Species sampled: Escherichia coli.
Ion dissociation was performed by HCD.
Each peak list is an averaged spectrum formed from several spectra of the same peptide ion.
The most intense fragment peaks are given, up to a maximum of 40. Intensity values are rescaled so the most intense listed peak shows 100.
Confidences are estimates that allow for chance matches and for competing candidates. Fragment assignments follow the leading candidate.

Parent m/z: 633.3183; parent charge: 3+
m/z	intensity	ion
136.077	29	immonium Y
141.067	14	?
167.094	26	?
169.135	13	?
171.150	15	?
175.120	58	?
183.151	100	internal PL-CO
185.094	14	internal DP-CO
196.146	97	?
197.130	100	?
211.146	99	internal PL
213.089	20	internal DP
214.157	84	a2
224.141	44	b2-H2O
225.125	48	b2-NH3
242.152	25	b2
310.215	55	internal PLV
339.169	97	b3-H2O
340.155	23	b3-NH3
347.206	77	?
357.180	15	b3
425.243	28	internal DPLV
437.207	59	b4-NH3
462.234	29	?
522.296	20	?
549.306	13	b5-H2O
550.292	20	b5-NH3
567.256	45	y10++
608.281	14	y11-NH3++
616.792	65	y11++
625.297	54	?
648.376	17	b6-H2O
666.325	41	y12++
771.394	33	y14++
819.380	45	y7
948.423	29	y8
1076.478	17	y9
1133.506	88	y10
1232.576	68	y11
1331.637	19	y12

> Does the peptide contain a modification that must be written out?
No modification to report.

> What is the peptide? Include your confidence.
QLDPLVVGQEHYDTARG (99%)

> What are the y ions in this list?
y7, y8, y9, y10, y11, y12 and y14.

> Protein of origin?
ATP synthase subunit beta (atpD, P0ABB4), residues 344 to 360.